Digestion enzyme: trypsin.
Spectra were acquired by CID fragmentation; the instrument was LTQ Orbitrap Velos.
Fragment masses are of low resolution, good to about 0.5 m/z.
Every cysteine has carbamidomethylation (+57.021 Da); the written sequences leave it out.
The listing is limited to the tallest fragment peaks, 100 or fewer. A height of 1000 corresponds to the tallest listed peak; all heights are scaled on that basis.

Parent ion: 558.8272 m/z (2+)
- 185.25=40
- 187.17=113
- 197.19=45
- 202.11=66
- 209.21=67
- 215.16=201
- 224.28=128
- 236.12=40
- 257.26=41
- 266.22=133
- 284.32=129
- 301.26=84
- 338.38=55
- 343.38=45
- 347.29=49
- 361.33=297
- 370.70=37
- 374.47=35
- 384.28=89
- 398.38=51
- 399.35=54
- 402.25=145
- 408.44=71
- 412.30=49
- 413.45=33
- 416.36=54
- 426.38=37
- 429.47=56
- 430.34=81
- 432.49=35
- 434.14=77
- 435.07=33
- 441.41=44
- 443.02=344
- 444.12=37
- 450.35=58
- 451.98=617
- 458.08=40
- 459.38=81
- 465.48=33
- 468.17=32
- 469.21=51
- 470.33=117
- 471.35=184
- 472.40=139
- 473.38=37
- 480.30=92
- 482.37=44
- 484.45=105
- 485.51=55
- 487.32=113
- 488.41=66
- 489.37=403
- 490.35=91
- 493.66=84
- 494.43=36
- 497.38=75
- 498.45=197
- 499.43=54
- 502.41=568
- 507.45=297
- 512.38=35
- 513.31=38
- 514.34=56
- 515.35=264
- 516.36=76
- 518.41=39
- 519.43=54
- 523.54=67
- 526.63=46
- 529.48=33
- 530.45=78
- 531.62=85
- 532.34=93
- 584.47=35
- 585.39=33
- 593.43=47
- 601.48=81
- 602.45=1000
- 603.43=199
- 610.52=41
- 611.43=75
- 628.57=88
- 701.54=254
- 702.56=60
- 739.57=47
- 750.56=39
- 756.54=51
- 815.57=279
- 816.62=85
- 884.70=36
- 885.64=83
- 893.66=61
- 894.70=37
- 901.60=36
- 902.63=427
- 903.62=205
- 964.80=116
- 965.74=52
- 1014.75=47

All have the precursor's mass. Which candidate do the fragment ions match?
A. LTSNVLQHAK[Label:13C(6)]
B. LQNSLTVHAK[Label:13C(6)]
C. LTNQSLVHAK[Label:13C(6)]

Option A. Matched b and y ions by option: 19 for A, 8 for B and 10 for C.

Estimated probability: 99%
Matched peaks: {"187.17": "a2", "197.19": "b2-H2O", "215.16": "b2", "224.28": "y2", "284.32": "b3-H2O", "361.33": "y3", "398.38": "b4-H2O", "399.35": "b4-NH3", "416.36": "b4", "443.02": "y8-H2O^2", "451.98": "y8^2", "471.35": "y4-H2O", "489.37": "y4", "490.35": "y4 isotope", "497.38": "b5-H2O", "502.41": "y9^2", "515.35": "b5", "516.36": "b5 isotope", "584.47": "y5-H2O", "602.45": "y5", "603.43": "y5 isotope", "610.52": "b6-H2O", "611.43": "b6-NH3", "628.57": "b6", "701.54": "y6", "702.56": "y6 isotope", "739.57": "b7-NH3", "756.54": "b7", "815.57": "y7", "816.62": "y7 isotope", "893.66": "b8", "894.70": "b8 isotope", "902.63": "y8", "903.62": "y8 isotope"}